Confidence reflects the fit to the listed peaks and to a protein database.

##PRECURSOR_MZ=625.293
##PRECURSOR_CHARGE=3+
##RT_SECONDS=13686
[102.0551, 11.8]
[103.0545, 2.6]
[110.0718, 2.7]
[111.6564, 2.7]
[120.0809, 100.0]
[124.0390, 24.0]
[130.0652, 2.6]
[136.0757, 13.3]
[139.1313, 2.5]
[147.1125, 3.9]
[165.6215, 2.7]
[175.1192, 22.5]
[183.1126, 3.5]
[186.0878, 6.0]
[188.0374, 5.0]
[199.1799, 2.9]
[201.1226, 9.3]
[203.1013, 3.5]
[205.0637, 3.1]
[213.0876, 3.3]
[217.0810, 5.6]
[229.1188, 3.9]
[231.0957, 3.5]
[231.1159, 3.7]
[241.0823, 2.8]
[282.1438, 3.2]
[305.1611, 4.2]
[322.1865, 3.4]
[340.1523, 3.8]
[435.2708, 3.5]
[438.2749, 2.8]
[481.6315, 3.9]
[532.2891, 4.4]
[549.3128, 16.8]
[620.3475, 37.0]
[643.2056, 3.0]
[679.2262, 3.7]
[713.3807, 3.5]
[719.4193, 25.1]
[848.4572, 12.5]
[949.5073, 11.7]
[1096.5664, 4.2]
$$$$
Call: GM(+15.99)SEEEVFTEVANLFR
Match probability: 0.99
Modifications: oxidation on M2 | Share of listed intensity explained: 76% | Residues whose order the peaks leave open: G1-M2, S3-E6
Ion assignments:
  102.06 imm(E)
  120.08 imm(F)
  175.12 y1
  186.09 internal-AN
  201.12 internal-EV-CO
  203.10 internal-TE-CO
  205.06 b2
  213.09 internal-TE-H2O
  217.08 internal-SE
  229.12 internal-EV
  231.10 internal-TE
  305.16 y2-NH3
  322.19 y2
  435.27 y3
  532.29 y4-NH3
  549.31 y4
  620.35 y5
  679.23 b6
  719.42 y6
  848.46 y7
  949.51 y8
  1096.57 y9

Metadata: Sample organism: Homo sapiens. Systematic proteome study of primary human endothelial cells and fibroblasts activated with interleukin 1-beta, fractionated into secreted, cytoplasmic and nuclear proteins to define cell type-specific inflammatory signatures. This dataset holds the nuclear protein fraction of stimulated endothelial cells (HUVEC). Experimental condition: strain: HUVEC (primary human umbilical vein endothelial cells); material: endothelial cells; treatment: interleukin 1-beta; extract: nuclear protein fraction; method: label-free DDA, Q Exactive. Digestion protease: trypsin. Fragmentation method: HCD.